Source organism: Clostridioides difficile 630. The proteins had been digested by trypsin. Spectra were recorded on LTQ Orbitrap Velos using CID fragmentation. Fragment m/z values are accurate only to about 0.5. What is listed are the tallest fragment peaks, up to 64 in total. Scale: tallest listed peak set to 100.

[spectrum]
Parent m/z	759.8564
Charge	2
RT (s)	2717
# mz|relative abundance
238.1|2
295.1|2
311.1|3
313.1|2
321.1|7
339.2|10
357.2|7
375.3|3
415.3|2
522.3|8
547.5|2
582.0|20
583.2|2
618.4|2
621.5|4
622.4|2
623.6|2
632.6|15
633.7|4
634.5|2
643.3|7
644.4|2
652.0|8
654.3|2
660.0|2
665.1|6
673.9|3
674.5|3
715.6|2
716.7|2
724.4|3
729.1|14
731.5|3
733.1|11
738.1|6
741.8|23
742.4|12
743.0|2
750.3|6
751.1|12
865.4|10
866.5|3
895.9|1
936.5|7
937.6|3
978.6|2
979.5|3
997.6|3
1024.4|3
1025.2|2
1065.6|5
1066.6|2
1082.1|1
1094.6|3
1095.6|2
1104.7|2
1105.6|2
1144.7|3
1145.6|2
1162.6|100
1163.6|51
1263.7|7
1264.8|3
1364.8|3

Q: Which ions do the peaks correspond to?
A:
  375.3 y3
  522.3 y4
  621.5 y5
  750.3 y6
  865.4 y7
  936.5 y8
  1065.6 y9
  1162.6 y10
  582.0 y10^2+
  1263.7 y11
  632.6 y11^2+
  1364.8 y12
  731.5 y13^2+
  997.6 b10
  673.9 y12-H2O^2+
  339.2 b4-H2O
  979.5 b10-H2O
  751.1 p-H2O^2+
  622.4 y5 13C
  866.5 y7 13C
  937.6 y8 13C
  1066.6 y9 13C
  1163.6 y10 13C
  1264.8 y11 13C

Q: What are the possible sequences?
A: GPTTPEADEVFAER (very high, 99%)